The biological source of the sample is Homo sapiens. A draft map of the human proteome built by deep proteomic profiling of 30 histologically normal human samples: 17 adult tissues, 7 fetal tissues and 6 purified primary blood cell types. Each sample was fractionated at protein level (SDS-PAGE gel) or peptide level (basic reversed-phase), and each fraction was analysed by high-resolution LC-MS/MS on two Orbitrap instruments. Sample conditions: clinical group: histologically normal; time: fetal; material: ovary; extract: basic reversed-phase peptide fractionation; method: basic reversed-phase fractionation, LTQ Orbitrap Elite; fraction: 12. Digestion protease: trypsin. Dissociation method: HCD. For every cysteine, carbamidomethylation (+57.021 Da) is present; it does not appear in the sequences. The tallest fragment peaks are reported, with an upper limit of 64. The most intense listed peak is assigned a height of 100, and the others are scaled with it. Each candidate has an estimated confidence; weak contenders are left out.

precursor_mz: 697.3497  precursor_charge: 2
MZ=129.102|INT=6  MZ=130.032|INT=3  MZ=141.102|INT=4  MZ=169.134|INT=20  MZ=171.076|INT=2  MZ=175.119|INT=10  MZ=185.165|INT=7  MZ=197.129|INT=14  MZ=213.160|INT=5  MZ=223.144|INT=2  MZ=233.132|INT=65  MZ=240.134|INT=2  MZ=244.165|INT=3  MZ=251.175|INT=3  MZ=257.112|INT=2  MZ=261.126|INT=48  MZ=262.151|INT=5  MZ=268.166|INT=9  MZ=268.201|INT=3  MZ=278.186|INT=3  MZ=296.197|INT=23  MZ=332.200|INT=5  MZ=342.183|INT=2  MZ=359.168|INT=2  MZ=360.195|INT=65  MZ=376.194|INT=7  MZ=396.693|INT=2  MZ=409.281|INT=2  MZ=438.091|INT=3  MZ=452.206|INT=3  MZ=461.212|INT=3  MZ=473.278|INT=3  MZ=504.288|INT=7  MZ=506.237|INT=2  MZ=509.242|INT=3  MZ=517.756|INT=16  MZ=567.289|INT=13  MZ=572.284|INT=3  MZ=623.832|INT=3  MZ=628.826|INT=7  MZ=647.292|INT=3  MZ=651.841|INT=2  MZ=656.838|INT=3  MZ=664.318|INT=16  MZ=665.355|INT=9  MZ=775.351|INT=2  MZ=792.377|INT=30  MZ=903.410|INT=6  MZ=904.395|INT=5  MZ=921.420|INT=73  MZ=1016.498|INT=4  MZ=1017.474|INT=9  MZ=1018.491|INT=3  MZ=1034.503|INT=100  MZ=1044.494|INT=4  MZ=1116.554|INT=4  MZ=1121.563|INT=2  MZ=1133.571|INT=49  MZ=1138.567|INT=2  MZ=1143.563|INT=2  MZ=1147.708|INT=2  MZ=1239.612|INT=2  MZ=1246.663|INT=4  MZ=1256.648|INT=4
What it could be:
* M[Oxidation]LVIEQCKNSR [almost certain, 99%]
Elemental formula: C56H100N18O19S2
Theoretical neutral mass: 1392.6854 Da
Precursor error: -0.4 ppm
Protein: T-complex protein 1 subunit epsilon (CCT5, P48643)
Observed mass: 1392.685 Da
Order not fixed by the main ion series: none
Assignments:
* 175.12 = y1
* 185.17 = internal LV-CO
* 197.13 = b2-CH4SO
* 213.16 = internal LV
* 233.13 = a2
* 261.13 = b2
* 262.15 = y2
* 296.20 = b3-CH4SO
* 332.20 = a3
* 342.18 = b3-H2O
* 359.17 = y3-NH3
* 360.20 = b3
* 376.19 = y3
* 396.69 = y6++
* 409.28 = b4-CH4SO
* 452.21 = y7-H2O++
* 461.21 = y7++
* 473.28 = b4
* 504.29 = y4
* 509.24 = y8-NH3++
* 517.76 = y8++
* 567.29 = y9++
* 623.83 = y10++
* 647.29 = y5-NH3
* 664.32 = y5
* 665.36 = precursor-CH4SO++
* 775.35 = y6-NH3
* 792.38 = y6
* 903.41 = y7-H2O
* 904.40 = y7-NH3
* 921.42 = y7
* 1016.50 = y8-H2O
* 1017.47 = y8-NH3
* 1034.50 = y8
* 1116.55 = y9-NH3
* 1133.57 = y9
* 1246.66 = y10